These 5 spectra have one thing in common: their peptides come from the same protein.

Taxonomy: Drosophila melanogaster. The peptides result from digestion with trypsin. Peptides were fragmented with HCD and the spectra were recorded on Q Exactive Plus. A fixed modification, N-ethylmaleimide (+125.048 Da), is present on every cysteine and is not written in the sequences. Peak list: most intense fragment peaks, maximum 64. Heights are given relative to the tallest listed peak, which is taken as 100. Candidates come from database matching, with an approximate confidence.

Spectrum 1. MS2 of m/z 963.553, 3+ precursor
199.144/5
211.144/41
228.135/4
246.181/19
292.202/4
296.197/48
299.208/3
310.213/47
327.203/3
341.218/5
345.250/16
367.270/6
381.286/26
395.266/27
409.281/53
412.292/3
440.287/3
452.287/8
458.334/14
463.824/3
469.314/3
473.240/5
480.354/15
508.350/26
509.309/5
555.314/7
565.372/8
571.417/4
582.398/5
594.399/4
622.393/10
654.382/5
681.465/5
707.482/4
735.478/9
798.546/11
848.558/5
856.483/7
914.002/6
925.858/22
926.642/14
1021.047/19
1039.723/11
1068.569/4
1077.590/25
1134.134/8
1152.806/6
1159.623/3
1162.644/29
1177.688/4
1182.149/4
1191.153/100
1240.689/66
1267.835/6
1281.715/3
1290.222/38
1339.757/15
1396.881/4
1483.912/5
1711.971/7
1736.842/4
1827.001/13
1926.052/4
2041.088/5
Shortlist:
  LPVVVGGLLDVDCSEDIIKNLILVVK, probability 0.99
Peak assignments: 199.144: int(VV) | 211.144: b2 | 228.135: int(NL) | 246.181: y2 | 292.202: b3-H2O | 296.197: int(PVV) | 310.213: b3 | 327.203: int(VGGL) | 341.218: int(NLI) | 345.250: y3 | 381.286: a4 | 395.266: int(PVVV) | 409.281: b4 | 452.287: int(PVVVG) | 458.334: y4 | 463.824: y8^2+ | 469.314: int(IIKN) | 480.354: a5 | 508.350: b5 | 509.309: int(PVVVGG) | 565.372: b6 | 571.417: y5 | 594.399: a7 | 622.393: b7 | 707.482: a8 | 735.478: b8 | 798.546: y7 | 848.558: b9 | 856.483: y14^2+ | 914.002: y15^2+ | 925.858: y25^3+ | 926.642: y8 | 1021.047: y17^2+ | 1039.723: y9 | 1077.590: y18^2+ | 1134.134: y19^2+ | 1152.806: y10 | 1159.623: b21^2+ | 1162.644: y20^2+ | 1177.688: b12 | 1182.149: y21-H2O^2+ | 1191.153: y21^2+ | 1240.689: y22^2+ | 1267.835: y11 | 1281.715: y23-NH3^2+ | 1290.222: y23^2+ | 1339.757: y24^2+ | 1396.881: y12 | 1483.912: y13 | 1711.971: y14 | 1736.842: b16 | 1827.001: y15 | 1926.052: y16 | 2041.088: y17

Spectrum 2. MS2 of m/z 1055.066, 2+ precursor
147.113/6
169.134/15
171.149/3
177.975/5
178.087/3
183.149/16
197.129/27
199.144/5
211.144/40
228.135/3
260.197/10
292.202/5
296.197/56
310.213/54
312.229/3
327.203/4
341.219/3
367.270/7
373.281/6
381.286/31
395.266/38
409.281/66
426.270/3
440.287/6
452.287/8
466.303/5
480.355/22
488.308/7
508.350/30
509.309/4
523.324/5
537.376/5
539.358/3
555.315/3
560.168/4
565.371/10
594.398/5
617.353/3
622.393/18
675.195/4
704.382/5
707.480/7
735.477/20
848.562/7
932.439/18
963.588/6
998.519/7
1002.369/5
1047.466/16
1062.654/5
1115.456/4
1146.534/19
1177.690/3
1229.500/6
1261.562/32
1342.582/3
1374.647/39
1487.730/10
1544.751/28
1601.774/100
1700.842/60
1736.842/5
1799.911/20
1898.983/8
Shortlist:
  LPVVVGGLLDVDCSEDIIK, probability 0.99
Peak assignments: 147.113: y1 | 169.134: int(PV-CO) | 171.149: int(VV-CO) | 183.149: a2 | 197.129: int(PV) | 199.144: int(VV) | 211.144: b2 | 228.135: int(GGL) | 260.197: y2 | 292.202: b3-H2O | 296.197: int(PVV) | 310.213: b3 | 327.203: int(VGGL) | 341.219: int(GGLL) | 373.281: y3 | 381.286: a4 | 395.266: int(PVVV) | 409.281: b4 | 452.287: int(PVVVG) | 480.355: a5 | 488.308: y4 | 508.350: b5 | 509.309: int(PVVVGG) | 537.376: a6 | 560.168: int(DCSE) | 565.371: b6 | 594.398: a7 | 617.353: y5 | 622.393: b7 | 704.382: y6 | 707.480: a8 | 735.477: b8 | 848.562: b9 | 932.439: y7 | 963.588: b10 | 998.519: y18^2+ | 1047.466: y8 | 1062.654: b11 | 1146.534: y9 | 1177.690: b12 | 1261.562: y10 | 1374.647: y11 | 1487.730: y12 | 1544.751: y13 | 1601.774: y14 | 1700.842: y15 | 1736.842: b16 | 1799.911: y16 | 1898.983: y17

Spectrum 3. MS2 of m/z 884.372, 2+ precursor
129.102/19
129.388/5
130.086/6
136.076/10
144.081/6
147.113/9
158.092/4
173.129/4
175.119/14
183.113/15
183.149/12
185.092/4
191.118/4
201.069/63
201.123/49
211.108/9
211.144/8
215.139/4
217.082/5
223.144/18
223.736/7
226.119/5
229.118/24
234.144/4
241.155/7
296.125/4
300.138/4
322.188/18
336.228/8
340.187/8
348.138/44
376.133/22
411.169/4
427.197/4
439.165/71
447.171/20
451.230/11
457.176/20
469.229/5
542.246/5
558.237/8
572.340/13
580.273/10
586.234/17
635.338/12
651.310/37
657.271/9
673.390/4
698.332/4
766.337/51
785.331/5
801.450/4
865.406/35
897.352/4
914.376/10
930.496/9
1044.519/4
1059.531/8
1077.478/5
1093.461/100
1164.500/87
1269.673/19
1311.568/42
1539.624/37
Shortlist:
  EVCFACVDAEEFR, probability 0.99
Peak assignments: 158.092: y1-NH3 | 175.119: y1 | 201.123: a2 | 211.108: b2-H2O | 229.118: b2 | 322.188: y2 | 348.138: int(CF-CO) | 376.133: int(CF) | 439.165: b3-H2O | 447.171: int(CFA) | 451.230: y3 | 457.176: b3 | 580.273: y4 | 586.234: b4-H2O | 651.310: y5 | 657.271: b5-H2O | 766.337: y6 | 865.406: y7 | 1093.461: y8 | 1164.500: y9 | 1311.568: y10 | 1539.624: y11

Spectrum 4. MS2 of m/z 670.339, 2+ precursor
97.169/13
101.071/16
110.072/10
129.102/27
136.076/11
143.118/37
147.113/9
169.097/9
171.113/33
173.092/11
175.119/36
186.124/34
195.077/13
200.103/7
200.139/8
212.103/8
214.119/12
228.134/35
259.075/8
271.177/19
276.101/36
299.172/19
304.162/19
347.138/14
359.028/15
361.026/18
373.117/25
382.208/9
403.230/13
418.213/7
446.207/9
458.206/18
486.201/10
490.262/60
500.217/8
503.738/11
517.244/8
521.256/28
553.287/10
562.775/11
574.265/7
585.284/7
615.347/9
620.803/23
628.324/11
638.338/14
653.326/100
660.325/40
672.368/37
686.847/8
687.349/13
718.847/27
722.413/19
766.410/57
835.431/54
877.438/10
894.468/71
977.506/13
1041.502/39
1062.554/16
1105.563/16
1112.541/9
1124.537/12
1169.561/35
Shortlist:
  VAGAM[Oxidation]QLYSVER, probability 0.99
Peak assignments: 101.071: imm Q | 136.076: imm Y | 143.118: a2 | 171.113: b2 | 175.119: y1 | 200.103: int(AGA) | 200.139: a3 | 228.134: b3 | 271.177: a4 | 276.101: int(M[Oxidation]Q) | 299.172: b4 | 304.162: y2 | 347.138: int(AM[Oxidation]Q) | 382.208: b5-CH4SO | 403.230: y3 | 418.213: a5 | 446.207: b5 | 490.262: y4 | 521.256: y8^2+ | 553.287: y10-CH4SO^2+ | 574.265: b6 | 585.284: y10^2+ | 620.803: y11^2+ | 638.338: precursor-CH4SO^2+ | 653.326: y5 | 687.349: b7 | 766.410: y6 | 877.438: y7-NH3 | 894.468: y7 | 977.506: y8-CH4SO | 1041.502: y8 | 1105.563: y10-CH4SO | 1112.541: y9 | 1169.561: y10

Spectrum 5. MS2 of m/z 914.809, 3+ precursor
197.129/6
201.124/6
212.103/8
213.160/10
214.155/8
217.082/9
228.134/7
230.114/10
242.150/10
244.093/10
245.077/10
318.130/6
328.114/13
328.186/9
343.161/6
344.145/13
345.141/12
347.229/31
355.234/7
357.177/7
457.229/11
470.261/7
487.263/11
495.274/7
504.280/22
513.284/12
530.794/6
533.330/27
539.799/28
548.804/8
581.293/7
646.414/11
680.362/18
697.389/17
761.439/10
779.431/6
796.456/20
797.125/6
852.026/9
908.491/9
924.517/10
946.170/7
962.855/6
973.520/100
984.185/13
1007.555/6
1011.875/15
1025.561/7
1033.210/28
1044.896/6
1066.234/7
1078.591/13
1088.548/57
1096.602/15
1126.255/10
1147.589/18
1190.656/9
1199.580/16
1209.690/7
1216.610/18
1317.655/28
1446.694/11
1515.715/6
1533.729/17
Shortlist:
  QLIDQVVQTALSETQDPDDISVTVK, probability 0.99
Peak assignments: 201.124: int(LS) | 212.103: int(QT-H2O) | 214.155: a2 | 217.082: int(SE) | 228.134: int(QV) | 230.114: int(QT) | 242.150: b2 | 244.093: int(DQ) | 318.130: int(SET) | 328.114: int(DPD) | 343.161: int(DQV) | 344.145: int(DDI) | 345.141: int(TQD) | 347.229: y3 | 355.234: b3 | 357.177: int(IDQ) | 470.261: b4 | 487.263: y9^2+ | 533.330: y5 | 581.293: b5-NH3 | 646.414: y6 | 680.362: b6-NH3 | 697.389: b6 | 761.439: y7 | 779.431: b7-NH3 | 796.456: b7 | 924.517: b8 | 973.520: y9 | 1007.555: b9-H2O | 1025.561: b9 | 1078.591: b10-H2O | 1088.548: y10 | 1096.602: b10 | 1199.580: y11-NH3 | 1209.690: b11 | 1216.610: y11 | 1317.655: y12 | 1446.694: y13 | 1515.715: y14-H2O | 1533.729: y14

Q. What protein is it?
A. Clathrin heavy chain (Chc, P29742).